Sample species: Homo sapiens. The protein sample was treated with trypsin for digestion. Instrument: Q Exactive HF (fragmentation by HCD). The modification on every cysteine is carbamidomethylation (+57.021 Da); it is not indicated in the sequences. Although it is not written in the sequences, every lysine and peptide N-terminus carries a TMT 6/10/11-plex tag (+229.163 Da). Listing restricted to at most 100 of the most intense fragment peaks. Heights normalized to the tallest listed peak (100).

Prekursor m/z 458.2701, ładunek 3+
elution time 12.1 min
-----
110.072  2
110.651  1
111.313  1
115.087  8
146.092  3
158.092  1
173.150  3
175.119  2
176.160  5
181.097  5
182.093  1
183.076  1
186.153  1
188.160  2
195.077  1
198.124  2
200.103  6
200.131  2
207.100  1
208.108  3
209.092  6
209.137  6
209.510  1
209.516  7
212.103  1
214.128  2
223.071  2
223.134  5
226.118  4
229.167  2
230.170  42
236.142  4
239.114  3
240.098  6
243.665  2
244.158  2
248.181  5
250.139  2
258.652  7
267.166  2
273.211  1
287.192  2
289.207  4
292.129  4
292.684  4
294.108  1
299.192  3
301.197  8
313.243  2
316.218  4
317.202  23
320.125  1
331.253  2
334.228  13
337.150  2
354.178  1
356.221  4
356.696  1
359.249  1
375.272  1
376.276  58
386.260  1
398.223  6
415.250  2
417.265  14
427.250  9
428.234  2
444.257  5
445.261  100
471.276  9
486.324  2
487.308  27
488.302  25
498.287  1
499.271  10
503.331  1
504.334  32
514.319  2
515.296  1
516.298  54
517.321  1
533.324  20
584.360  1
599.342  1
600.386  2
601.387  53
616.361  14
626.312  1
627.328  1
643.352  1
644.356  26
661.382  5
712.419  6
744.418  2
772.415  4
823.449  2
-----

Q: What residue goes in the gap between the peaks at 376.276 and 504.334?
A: The two peaks differ by 128.058; this matches glutamine (Q), residue mass 128.059.

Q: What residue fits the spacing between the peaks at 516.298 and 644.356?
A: The spacing comes out at 128.058. That corresponds to glutamine (Q), residue mass 128.059.

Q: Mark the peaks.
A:
376.276 y1 +K
504.334 y2 +Q
601.387 y3 +P
301.197 y3++
317.202 b1 +S
445.261 b2 +Q
516.298 b3 +A
644.356 b4 +Q
772.415 b5 +Q
359.249 y1-NH3
486.324 y2-H2O
487.308 y2-NH3
244.158 y2-NH3++
584.360 y3-NH3
292.684 y3-NH3++
712.419 y4-NH3
427.250 b2-H2O
428.234 b2-NH3
498.287 b3-H2O
499.271 b3-NH3
627.328 b4-NH3
289.207 a1
417.265 a2
488.302 a3
616.361 a4
744.418 a5
198.124 internal QP-CO
200.103 internal QA
226.118 internal QP
354.178 internal QQP
230.170 intact tag

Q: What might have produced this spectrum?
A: SQAQQPQK, 99%

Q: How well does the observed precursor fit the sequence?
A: The theoretical m/z is 458.2698, which gives an error of +0.6 ppm.

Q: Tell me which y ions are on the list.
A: y1, y2 and y3.